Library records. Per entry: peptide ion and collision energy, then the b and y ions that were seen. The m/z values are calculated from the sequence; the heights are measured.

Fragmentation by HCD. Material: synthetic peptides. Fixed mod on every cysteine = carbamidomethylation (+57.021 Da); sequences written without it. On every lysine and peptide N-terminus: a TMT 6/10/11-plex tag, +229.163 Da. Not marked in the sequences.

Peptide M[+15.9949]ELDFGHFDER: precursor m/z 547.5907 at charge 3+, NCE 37
{175.119, 3000} [y1]
{304.162, 10000} [y2]
{352.162, 3701} [y5^2]
{377.206, 600} [b1]
{380.672, 1400} [y6^2]
{419.188, 1801} [y3]
{454.206, 1300} [y7^2]
{506.248, 2200} [b2]
{511.720, 200} [y8^2]
{566.257, 6001} [y4]
{568.262, 200} [y9^2]
{619.332, 400} [b3]
{703.316, 1801} [y5]
{734.359, 2200} [b4]
{760.337, 2500} [y6]
{881.428, 300} [b5]
{907.406, 900} [y7]
{938.449, 1000} [b6]
{1022.433, 600} [y8]
{1135.517, 100} [y9]

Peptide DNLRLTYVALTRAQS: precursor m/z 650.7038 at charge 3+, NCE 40
{106.050, 633} [y1]
{234.108, 633} [y2]
{345.197, 3037} [b1]
{364.716, 5317} [b4^2]
{459.240, 4937} [b2]
{461.247, 759} [y4]
{471.782, 1266} [b6^2]
{553.314, 3796} [b7^2]
{562.294, 2152} [y5]
{572.324, 3037} [b3]
{602.848, 5825} [b8^2]
{638.367, 10000} [b9^2]
{675.378, 2025} [y6]
{694.909, 3037} [b10^2]
{728.425, 633} [b4]
{745.432, 1772} [b11^2]
{746.416, 7847} [y7]
{803.457, 3545} [y14^2]
{845.484, 4683} [y8]
{1008.547, 2405} [y9]
{1109.595, 2152} [y10]
{1222.679, 1140} [y11]

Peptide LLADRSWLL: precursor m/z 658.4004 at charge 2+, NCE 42
{132.102, 100} [y1]
{245.186, 300} [y2]
{343.254, 10000} [b1]
{399.755, 700} [b5^2]
{443.271, 200} [b6^2]
{456.338, 6299} [b2]
{527.375, 3201} [b3]
{536.311, 300} [b7^2]
{592.853, 100} [b8^2]
{642.402, 900} [b4]
{674.398, 800} [y5]
{860.462, 400} [y7]
{973.547, 400} [y8]

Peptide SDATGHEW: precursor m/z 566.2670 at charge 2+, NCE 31
{205.097, 500} [y1]
{317.202, 200} [b1]
{334.140, 200} [y2]
{399.701, 7500} [b6^2]
{432.229, 1000} [b2]
{464.222, 8398} [b7^2]
{471.199, 600} [y3]
{503.266, 700} [b3]
{528.220, 200} [y4]
{604.314, 1400} [b4]
{661.335, 10000} [b5]
{798.394, 2500} [b6]
{927.437, 400} [b7]

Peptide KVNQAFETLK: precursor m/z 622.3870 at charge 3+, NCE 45
{294.218, 3701} [b1^2]
{343.752, 2100} [b2^2]
{376.276, 9502} [y1]
{400.773, 8398} [b3^2]
{464.803, 10000} [b4^2]
{489.360, 4199} [y2]
{500.321, 5698} [b5^2]
{573.855, 2100} [b6^2]
{587.428, 3501} [b1]
{590.407, 4399} [y3]
{638.377, 1899} [b7^2]
{686.497, 900} [b2]
{688.901, 300} [b8^2]
{719.450, 2500} [y4]
{800.539, 2200} [b3]
{866.518, 1899} [y5]
{928.598, 1600} [b4]
{937.556, 1000} [y6]
{999.635, 900} [b5]
{1065.614, 300} [y7]
{1146.703, 400} [b6]
{1179.657, 300} [y8]
{1275.746, 300} [b7]
{1278.725, 200} [y9]